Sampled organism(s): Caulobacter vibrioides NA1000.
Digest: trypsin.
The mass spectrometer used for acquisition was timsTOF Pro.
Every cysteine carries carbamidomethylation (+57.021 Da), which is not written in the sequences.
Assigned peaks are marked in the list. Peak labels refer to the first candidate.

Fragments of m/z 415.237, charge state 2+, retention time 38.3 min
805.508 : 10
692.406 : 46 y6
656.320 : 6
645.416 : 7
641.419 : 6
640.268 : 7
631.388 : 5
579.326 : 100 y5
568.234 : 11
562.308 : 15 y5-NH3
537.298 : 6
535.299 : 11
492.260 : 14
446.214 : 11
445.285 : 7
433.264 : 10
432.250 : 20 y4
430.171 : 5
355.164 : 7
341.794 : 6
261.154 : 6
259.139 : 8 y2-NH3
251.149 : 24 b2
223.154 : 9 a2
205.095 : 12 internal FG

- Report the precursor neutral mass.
  828.459 Da, obtained as 2 × (m/z − 1.00728).

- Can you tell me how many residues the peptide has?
  A total of 7 residues.

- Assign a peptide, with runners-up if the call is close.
  1) HLFGVTR (confidence 95%)

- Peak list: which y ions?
  y4, y5 and y6.